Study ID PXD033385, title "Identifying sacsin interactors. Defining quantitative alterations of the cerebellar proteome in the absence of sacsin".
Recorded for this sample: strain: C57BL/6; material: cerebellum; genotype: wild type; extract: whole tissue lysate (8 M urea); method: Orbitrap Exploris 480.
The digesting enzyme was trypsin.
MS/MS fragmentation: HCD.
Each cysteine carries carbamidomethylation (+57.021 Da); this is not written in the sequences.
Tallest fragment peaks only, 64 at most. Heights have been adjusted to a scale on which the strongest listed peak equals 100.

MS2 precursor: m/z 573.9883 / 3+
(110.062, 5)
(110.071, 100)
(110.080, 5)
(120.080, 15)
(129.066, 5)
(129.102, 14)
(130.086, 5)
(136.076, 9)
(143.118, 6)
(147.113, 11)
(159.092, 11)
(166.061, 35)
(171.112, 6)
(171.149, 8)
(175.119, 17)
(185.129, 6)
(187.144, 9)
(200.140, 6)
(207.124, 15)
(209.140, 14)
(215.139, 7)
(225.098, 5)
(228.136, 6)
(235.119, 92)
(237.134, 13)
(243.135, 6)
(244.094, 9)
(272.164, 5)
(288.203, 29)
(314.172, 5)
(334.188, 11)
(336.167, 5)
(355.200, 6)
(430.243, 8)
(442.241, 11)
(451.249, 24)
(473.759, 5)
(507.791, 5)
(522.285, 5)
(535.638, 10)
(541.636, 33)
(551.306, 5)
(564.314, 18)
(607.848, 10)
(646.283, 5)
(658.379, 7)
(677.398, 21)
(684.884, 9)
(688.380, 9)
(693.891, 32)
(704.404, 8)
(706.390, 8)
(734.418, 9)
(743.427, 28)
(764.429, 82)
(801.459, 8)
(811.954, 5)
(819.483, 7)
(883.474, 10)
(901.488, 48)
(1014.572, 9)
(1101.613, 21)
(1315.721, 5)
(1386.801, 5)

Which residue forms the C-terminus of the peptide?
R = arginine.

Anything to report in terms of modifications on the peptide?
No, nothing to report.

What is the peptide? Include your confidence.
PHVATLSLHSLFELR - almost certain, 99%

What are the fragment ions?
immonium H 110.071; immonium F 120.080; internal VA-CO 143.118; internal VA 171.112; y1 175.119; internal TL-CO 187.144; a2 207.124; internal HV-CO 209.140; internal TL 215.139; internal HS 225.098; b2 235.119; internal HV 237.134; internal EL 243.135; y2 288.203; b3 334.188; y7-H2O^2 442.241; y7^2 451.249; y8^2 507.791; b10^2 522.285; y14^3 541.636; y9^2 551.306; y4 564.314; y10^2 607.848; y11^2 658.379; y5 677.398; y12-H2O^2 684.884; b7-H2O 688.380; y12^2 693.891; b7 706.390; y13-H2O^2 734.418; y13^2 743.427; y6 764.429; b8-H2O 801.459; y14^2 811.954; y7-H2O 883.474; y7 901.488; y8 1014.572; y9 1101.613